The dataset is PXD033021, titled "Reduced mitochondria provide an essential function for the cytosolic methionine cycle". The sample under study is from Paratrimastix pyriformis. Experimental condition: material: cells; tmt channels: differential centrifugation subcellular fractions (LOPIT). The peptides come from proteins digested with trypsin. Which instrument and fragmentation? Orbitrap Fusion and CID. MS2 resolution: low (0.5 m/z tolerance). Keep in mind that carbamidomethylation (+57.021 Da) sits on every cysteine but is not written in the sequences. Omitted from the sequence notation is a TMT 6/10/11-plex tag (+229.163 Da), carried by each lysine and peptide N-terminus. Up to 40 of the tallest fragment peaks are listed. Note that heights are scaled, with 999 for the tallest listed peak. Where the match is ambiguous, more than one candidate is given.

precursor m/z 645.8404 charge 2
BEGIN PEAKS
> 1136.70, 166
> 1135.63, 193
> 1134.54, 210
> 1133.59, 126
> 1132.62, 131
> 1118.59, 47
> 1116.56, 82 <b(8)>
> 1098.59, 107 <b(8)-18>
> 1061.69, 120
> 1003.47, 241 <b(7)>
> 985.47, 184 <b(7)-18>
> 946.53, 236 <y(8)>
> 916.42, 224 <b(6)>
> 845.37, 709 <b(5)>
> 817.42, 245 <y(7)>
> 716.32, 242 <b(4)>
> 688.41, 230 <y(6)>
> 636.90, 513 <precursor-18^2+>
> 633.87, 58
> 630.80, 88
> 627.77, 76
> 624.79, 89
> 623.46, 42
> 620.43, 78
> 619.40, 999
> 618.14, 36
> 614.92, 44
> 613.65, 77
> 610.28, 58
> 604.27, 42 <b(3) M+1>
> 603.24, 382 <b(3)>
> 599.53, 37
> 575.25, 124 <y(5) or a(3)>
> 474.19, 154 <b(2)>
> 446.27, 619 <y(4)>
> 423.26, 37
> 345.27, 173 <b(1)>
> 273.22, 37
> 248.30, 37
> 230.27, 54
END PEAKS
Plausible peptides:
* DEELEASLR - 0.99
Molecular formula: C51[13C]4H92N13[15N]O21
Calculated mass: 1289.6666 Da
From protein: RNA-binding protein 25 (PAPYR_11312, A0ABQ8U8Z2)
Protein's organism: Paratrimastix pyriformis